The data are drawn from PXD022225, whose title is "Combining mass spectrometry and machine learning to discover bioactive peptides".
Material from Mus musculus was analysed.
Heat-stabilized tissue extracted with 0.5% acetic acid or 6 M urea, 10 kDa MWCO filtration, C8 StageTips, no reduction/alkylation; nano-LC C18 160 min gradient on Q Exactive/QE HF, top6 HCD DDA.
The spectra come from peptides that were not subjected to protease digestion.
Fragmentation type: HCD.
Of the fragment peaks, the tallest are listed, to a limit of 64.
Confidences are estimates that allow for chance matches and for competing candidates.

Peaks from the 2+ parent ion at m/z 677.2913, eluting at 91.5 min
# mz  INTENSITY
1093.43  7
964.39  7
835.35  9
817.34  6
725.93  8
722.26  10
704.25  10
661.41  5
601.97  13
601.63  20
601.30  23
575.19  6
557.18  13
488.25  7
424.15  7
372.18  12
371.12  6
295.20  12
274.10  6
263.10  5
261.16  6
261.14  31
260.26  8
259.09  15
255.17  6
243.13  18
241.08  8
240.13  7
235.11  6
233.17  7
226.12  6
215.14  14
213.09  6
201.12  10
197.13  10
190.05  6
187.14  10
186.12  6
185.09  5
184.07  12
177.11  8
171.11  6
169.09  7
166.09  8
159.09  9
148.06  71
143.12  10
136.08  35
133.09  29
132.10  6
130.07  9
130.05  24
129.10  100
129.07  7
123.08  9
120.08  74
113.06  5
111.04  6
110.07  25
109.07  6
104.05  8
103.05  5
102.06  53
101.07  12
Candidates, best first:
* EGDSADFLEELE, 99%
Modified residues: none | Precursor error: +4.5 ppm | Backbone bonds with an ion: 6 of 11 | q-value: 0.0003 | Source protein: VIP peptides (Vip, P32648) | Protein's organism: Mus musculus | Neutral mass: 1352.568 Da | Stretches of unproven order: E1-D6
Labelled peaks: {"F immonium": 120.08, "y1": 148.06, "a1": 102.06, "y2": 261.14, "y1-18": 130.05, "y2-18": 243.13, "b6-18": 557.18, "y3-18": 372.18, "b7": 722.26, "b7-18": 704.25, "b8": 835.35, "b9": 964.39, "b10": 1093.43, "a3": 274.10, "b8-18": 817.34, "b6": 575.19, "b4-18": 371.12}